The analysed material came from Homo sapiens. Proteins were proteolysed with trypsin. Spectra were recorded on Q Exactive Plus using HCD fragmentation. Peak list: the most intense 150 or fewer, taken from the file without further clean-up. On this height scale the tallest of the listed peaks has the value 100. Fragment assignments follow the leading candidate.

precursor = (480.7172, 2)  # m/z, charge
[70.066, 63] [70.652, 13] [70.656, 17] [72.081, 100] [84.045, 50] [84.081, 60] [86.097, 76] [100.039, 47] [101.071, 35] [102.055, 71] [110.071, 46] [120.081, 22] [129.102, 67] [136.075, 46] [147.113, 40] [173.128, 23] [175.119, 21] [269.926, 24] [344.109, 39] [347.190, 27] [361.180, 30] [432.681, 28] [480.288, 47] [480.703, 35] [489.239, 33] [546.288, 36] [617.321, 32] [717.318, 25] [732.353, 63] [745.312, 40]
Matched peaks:
* 147.11 = y1 +K
* 347.19 = y3 +AE
* 546.29 = y5 +AQ
* 617.32 = y6 +A
* 732.35 = y7 +D
* 100.04 = b1 +(ac)-G
* 344.11 = b3 +ED
* 129.10 = y1-H2O
* 84.05 = immonium E-H2O
* 84.08 = immonium K-NH3
* 101.07 = immonium Q
* 102.06 = immonium E
ID: (ac)-GEDAAQAEK (confidence 99%)
Mass error: +0.3 ppm | Bonds covered: 6 of 8 | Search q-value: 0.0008 | Measured neutral mass: 959.420 Da | Order not shown by the fragments: A5-Q6, A7-E8